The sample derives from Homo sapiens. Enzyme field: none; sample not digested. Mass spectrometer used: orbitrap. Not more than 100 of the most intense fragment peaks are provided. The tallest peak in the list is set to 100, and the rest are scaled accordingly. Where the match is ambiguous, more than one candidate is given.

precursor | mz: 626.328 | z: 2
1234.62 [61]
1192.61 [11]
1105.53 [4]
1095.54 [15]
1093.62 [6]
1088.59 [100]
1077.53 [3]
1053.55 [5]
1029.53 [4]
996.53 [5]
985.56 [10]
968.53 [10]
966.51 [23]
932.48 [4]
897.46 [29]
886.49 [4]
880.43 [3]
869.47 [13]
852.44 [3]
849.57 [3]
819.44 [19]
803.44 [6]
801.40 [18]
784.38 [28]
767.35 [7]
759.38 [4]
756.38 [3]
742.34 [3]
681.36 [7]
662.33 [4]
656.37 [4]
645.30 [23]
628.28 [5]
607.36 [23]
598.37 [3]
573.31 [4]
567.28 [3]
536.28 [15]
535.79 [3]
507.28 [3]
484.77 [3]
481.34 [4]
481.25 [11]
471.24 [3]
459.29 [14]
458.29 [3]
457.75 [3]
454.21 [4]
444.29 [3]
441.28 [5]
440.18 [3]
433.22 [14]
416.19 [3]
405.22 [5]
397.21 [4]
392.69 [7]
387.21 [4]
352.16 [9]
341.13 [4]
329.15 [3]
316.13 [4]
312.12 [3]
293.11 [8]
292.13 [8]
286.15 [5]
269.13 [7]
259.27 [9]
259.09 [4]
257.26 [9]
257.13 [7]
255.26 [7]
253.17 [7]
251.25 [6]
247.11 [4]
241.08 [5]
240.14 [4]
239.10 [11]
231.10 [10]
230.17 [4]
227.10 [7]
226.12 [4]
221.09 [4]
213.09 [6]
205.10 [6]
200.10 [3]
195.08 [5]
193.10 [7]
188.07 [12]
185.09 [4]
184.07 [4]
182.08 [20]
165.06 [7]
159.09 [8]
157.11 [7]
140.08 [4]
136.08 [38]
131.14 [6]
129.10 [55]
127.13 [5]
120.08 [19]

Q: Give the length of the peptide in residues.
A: Number of residues: 10.

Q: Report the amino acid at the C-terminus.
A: Tyrosine (Y).

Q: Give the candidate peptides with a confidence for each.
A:
1. REFPDRLVGY (prob. 99%)

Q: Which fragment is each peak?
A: 120.08 = imm. F; 136.08 = imm. Y; 182.08 = y1; 221.09 = y2-H2O; 239.10 = y2; 269.13 = b2-NH3; 286.15 = b2; 392.69 = b6-NH3^2; 405.22 = a3; 416.19 = b3-NH3; 433.22 = b3; 457.75 = b7^2; 507.28 = b8^2; 535.79 = b9^2; 607.36 = y5; 628.28 = b5-NH3; 645.30 = b5; 784.38 = b6-NH3; 801.40 = b6; 819.44 = y7; 897.46 = b7-NH3; 966.51 = y8; 996.53 = b8-NH3; 1053.55 = b9-NH3; 1077.53 = y9-H2O; 1095.54 = y9